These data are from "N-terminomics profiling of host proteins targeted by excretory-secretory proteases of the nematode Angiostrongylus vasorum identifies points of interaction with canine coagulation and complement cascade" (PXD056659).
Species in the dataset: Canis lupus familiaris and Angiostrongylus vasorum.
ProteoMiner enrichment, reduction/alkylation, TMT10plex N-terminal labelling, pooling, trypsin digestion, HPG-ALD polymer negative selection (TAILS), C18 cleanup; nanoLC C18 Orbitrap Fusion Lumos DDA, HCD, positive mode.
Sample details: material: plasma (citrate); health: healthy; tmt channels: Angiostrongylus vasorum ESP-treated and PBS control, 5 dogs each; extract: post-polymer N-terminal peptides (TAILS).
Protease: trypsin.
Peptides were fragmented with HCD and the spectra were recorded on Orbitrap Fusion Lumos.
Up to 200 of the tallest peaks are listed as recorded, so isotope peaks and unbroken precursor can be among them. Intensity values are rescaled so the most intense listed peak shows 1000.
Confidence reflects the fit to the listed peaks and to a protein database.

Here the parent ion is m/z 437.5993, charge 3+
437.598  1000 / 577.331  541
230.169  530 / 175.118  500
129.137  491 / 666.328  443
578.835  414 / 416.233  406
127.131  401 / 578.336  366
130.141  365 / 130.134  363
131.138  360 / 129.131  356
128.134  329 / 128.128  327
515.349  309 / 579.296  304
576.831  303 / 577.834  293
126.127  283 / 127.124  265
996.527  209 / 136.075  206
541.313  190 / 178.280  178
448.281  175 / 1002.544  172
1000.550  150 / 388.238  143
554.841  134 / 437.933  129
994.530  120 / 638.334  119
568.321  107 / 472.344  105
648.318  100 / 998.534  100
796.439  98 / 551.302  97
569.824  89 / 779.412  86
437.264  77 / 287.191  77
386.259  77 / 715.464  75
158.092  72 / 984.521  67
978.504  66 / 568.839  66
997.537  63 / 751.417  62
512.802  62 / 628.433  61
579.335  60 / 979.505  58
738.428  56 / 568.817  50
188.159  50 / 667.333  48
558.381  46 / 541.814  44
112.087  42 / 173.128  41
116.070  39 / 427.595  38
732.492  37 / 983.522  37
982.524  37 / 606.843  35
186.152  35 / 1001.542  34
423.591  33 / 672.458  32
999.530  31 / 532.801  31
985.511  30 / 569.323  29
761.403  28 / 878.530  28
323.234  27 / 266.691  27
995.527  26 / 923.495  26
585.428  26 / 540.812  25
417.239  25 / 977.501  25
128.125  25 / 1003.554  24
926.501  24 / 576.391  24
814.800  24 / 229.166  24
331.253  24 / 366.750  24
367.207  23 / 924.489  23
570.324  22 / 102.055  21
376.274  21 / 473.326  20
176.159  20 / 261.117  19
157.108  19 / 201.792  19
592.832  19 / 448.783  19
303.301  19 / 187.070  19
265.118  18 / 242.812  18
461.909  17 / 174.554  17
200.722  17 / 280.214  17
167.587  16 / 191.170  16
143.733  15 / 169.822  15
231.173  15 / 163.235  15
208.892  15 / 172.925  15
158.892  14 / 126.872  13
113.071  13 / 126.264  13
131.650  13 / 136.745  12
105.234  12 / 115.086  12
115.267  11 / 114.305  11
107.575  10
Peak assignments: 175.118: y1, 266.691: y2^2, 323.234: y3^2, 732.492: y4, 366.750: y4^2, 448.281: y5^2, 512.802: y6^2, 287.191: b1, 416.233: b2, 579.296: b3, 666.328: b4, 779.412: b5, 568.839: b6^2, 157.108: y1-18, 158.092: y1-17, 515.349: y2-17, 628.433: y3-17, 715.464: y4-17, 878.530: y5-17, 648.318: b4-18, 761.403: b5-18, 388.238: a2, 551.302: a3, 638.334: a4, 751.417: a5, 437.598: prec^3, 558.381: int SIK(tmt), 102.055: imm(E), 112.087: imm(R-17), 136.075: imm(Y), 230.169: intact tag, 126.127: reporter, 127.124: reporter, 127.131: reporter, 128.125: reporter, 128.128: reporter, 128.134: reporter, 129.131: reporter, 129.137: reporter, 130.134: reporter, 130.141: reporter, 131.138: reporter, 231.173: intact tag isotope, 417.239: b2 isotope, 437.933: prec^3 isotope, 448.783: y5^2 isotope, 667.333: b4 isotope
Candidate sequences:
* (tmt)-GEYSIK(tmt)R	secure, 98%
Formula: C53[13C]8H101N13[15N]2O16
Theoretical neutral mass: 1309.7760 Da
Mass error: +0.1 ppm
Share of listed intensity explained: 62%
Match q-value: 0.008